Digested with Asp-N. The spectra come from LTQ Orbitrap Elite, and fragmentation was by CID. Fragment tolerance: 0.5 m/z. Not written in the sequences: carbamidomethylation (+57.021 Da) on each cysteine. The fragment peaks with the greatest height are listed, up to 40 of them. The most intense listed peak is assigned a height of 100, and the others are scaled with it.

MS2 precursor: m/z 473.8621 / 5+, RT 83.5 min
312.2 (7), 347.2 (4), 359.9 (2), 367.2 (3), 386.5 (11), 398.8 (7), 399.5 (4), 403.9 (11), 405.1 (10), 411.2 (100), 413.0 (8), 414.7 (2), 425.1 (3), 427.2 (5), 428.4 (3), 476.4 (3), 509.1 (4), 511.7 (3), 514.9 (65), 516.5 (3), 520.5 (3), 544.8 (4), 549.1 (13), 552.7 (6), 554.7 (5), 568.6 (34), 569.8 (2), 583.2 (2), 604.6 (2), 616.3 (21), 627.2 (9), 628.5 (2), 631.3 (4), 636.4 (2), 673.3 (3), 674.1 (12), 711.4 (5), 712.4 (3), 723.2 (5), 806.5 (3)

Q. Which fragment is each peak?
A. y3 at 347.2 | b7-H2O^2 at 403.9 | y10^3 at 411.2 | b7^2 at 413.0 | b3 at 425.1 | y13^3 at 514.9 | b10^2 at 568.6 | b5 at 583.2 | y10^2 at 616.3 | b6 at 711.4 | b6 isotope at 712.4 | b7-H2O at 806.5

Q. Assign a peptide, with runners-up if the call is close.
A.
1) [+42.0106]-MNHGTKIPVDPFRIIKETAR (confidence 0.99)

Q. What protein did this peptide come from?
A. Protein kinase gsk3 (gsk3, Q10452), residues 1 to 20.

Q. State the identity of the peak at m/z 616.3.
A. Ion y10^2 is the peak at m/z 616.3: the last 10 residues (PFRIIKETAR), charge 2+.

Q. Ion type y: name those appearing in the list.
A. y3, y10 and y13.